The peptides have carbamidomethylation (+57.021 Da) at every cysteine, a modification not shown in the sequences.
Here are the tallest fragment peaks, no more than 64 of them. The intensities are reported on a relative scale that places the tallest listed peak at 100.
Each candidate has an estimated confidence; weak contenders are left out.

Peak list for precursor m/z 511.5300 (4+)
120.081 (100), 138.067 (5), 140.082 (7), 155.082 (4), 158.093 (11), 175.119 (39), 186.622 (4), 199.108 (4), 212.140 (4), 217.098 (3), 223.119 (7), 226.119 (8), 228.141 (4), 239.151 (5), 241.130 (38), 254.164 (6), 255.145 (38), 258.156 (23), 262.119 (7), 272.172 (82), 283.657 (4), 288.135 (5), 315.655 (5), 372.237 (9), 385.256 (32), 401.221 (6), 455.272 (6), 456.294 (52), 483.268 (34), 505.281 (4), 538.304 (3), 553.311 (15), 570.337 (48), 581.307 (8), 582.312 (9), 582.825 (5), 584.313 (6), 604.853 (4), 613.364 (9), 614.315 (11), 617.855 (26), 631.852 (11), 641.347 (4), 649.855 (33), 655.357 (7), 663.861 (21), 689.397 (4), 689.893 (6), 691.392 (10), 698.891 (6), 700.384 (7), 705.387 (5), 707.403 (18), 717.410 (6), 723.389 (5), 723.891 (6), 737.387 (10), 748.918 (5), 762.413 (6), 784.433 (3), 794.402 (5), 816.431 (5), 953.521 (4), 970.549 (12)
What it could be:
1. TRPQM[Oxidation]STVRPGVFNALPR, almost certain, 99%
Modifications: oxidation on M5 | Calculated monoisotopic mass: 2042.0844 Da | Mass error: +3.2 ppm | Bond coverage: 12 of 17 | Order not shown by the fragments: T1-R2, P3-Q4, S6-T7, V8-R9, P10-G11
Fragment assignments: 120.081 -> imm. F | 272.172 -> y2 | 456.294 -> y4 | 570.337 -> y5 | 175.119 -> y1 | 241.130 -> b2-NH3 | 255.145 -> y2-NH3 | 483.268 -> b4 | 385.256 -> y3 | 258.156 -> b2 | 707.403 -> y13++ | 553.311 -> y5-NH3 | 970.549 -> y9 | 614.315 -> b11++ | 158.093 -> y1-NH3 | 737.387 -> b13++ | 613.364 -> y11++ | 226.119 -> int PQ | 262.119 -> int FN | 700.384 -> y6-NH3 | 254.164 -> y2-H2O | 455.272 -> a4 | 717.410 -> y6 | 698.891 -> y13-NH3++ | 401.221 -> int PGVF | 315.655 -> b5++ | 794.402 -> b14++ | 155.082 -> int PG | 953.521 -> y9-NH3 | 604.853 -> y11-NH3++

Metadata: The sample: organism: Clostridium kluyveri-dominated enrichment culture; material: cell pellet; medium: mineral medium. The proteins underwent trypsin digestion. Instrument: Q Exactive, HCD.